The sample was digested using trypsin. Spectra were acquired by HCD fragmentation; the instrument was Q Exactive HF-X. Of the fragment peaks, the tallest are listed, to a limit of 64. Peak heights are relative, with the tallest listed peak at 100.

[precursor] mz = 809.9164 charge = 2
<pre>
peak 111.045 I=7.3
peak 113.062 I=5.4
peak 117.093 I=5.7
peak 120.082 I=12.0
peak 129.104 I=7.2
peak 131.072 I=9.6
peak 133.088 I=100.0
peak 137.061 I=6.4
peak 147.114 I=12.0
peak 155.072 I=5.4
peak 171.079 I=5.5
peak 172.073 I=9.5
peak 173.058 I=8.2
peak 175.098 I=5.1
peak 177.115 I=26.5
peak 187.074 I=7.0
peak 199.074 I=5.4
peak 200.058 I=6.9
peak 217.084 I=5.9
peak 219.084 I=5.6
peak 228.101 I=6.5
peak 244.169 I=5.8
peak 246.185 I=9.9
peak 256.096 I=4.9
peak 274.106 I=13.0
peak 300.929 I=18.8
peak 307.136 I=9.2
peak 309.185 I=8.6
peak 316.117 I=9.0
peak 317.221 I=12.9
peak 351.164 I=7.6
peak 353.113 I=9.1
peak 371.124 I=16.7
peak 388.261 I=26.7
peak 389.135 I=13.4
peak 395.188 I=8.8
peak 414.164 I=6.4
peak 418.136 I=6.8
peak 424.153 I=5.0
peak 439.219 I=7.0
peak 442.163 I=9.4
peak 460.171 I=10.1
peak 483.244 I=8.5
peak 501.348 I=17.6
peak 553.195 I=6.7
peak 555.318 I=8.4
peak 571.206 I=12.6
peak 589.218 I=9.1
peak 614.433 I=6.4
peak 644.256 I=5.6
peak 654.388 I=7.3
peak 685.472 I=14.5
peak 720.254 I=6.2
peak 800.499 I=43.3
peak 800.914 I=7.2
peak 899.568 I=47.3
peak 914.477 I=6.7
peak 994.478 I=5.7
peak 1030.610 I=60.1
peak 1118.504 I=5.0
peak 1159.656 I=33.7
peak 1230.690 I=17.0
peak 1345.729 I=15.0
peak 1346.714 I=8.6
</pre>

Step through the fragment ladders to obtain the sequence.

Precursor at m/z 809.9164 and 2+, hence neutral mass 1617.818 Da.

y series, read from the C-terminus, starting from water plus a proton (19.018):
y1 147.114: +128.096 = K
y2 246.185: +99.071 = V
y3 317.221: +71.036 = A
y4 388.261: +71.040 = A
y5 501.348: +113.087 = L/I
y6 614.433: +113.085 = L/I
y7 685.472: +71.039 = A
y8 800.499: +115.027 = D
y9 899.568: +99.069 = V
y10 1030.610: +131.042 = M
y11 1159.656: +129.046 = E
y12 1230.690: +71.034 = A
y13 1345.729: +115.039 = D
Spacing between the final y ion and MH+: 273.10 = a gap consistent with S + W

With a proton (1.007) as the starting point, the b ladder from the N-terminus reads:
b2 173.058: +172.051 = a gap consistent with D + G
b3 274.106: +101.048 = T
b4 389.135: +115.029 = D
b5 460.171: +71.036 = A
b6 589.218: +129.047 = E
b7 720.254: +131.036 = M

Sequence with mass gaps: <gap 172.051>TDAEMVDALLAAVK. Any L could be I.

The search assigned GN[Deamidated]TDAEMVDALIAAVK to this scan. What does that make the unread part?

172.051 Da is GN[Deamidated], whose residues add up to 172.048.
Calculated mass 1617.792 Da; observed 1617.818 Da.

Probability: 95%
Assignments:
y1-H2O	129.10
y1	147.11
b2	173.06
DA internal	187.07
N[Deamidated]T-H2O internal	199.07
N[Deamidated]T internal	217.08
y2	246.19
b3-H2O	256.10
b3	274.11
DAE internal	316.12
y3	317.22
b4-H2O	371.12
y4	388.26
b4	389.14
b5-H2O	442.16
b5	460.17
y5	501.35
b6-H2O	571.21
b6	589.22
y6	614.43
y7	685.47
b7	720.25
y8	800.50
precursor-H2O++	800.91
y9	899.57
y10	1030.61
y11	1159.66
y12	1230.69
y13	1345.73